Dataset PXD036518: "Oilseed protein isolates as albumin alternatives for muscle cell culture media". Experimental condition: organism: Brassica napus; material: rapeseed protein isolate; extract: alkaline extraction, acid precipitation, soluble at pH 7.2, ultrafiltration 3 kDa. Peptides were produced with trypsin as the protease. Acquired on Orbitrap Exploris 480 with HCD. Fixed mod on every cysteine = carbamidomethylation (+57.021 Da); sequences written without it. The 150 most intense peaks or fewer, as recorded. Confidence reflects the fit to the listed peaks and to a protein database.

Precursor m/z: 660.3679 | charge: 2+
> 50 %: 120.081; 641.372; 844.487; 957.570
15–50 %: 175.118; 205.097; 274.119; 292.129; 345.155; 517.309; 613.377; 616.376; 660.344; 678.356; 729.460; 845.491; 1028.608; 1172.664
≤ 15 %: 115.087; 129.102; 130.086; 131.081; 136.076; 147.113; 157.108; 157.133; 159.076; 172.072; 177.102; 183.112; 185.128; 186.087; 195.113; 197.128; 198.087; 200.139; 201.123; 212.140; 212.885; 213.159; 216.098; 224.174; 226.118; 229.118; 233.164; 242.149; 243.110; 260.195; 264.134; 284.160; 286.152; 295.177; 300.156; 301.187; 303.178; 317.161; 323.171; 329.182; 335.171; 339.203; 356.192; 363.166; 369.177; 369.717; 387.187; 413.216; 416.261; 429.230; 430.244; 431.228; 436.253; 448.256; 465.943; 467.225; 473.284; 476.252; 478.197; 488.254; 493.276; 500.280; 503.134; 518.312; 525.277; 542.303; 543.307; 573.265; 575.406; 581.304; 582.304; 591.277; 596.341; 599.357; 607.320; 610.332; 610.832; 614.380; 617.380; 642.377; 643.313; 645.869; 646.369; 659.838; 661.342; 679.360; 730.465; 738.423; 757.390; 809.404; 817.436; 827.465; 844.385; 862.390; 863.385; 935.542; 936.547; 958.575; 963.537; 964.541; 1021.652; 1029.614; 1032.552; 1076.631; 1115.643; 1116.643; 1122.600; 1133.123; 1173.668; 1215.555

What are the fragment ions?
imm. F 120.081, internal-SA-CO 131.081, y1-H2O 157.108, internal-AL-CO 157.133, internal-SA 159.076, y1 175.118, a2 177.102, internal-VT-H2O 183.112, internal-AL 185.128, internal-GSA-H2O 198.087, internal-VT 201.123, b2 205.097, internal-LV 213.159, internal-GSA 216.098, internal-LD 229.118, internal-LQ 242.149, a3 264.134, b3-H2O 274.119, y2-NH3 286.152, b3 292.129, internal-ALD 300.156, y2 303.178, internal-GSAL 329.182, a4 335.171, b4-H2O 345.155, b4 363.166, internal-SALD 387.187, y3 416.261, a5 448.256, b5 476.252, y4-NH3 500.280, y4 517.309, y4 13C 518.312, b6-H2O 573.265, b6 591.277, y5-NH3 599.357, y5 616.376, y5 13C 617.380, y6 729.460, y6 13C 730.465, y7-NH3 827.465, y7 844.487, y7 13C 845.491, y8 957.570, y8 13C 958.575, y9 1028.608, y9 13C 1029.614, y10 1115.643, y10 13C 1116.643, y11 1172.664, y11 13C 1173.668

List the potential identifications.
- FGSALDLVTLQR	confident

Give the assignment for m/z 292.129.
The ion b3 gives the peak at m/z 292.129; it corresponds to the first 3 residues (FGS), charge 1+.

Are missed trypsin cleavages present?
There are none.